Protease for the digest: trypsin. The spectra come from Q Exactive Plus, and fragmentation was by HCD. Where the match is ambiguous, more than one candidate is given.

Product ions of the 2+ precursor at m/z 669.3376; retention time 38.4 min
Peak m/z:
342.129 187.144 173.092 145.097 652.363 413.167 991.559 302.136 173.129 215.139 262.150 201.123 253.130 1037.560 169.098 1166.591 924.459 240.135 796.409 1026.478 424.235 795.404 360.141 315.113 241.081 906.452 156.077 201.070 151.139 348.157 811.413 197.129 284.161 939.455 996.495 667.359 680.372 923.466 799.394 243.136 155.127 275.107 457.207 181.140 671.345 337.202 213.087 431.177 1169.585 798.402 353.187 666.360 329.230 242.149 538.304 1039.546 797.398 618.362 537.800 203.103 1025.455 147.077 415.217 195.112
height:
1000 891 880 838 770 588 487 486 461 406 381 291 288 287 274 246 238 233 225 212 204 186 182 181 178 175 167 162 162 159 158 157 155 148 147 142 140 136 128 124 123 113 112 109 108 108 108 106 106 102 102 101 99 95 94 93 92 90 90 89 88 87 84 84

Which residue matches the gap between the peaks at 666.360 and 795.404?
The spacing comes out at 129.044. That corresponds to glutamate (E), residue mass 129.043.

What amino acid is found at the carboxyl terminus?
K, that is, lysine.

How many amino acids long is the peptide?
The peptide is 12 residues long.

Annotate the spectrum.
ion	m/z
y(1)	151.139
y(3)	337.202
y(4)	424.235
y(6)	666.360
y(7)	795.404
y(8)	923.466
b(2)	173.092
b(3)	302.136
b(4)	415.217
a(2)	145.097

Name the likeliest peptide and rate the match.
TAELQEELSGEK(+4), probability 0.99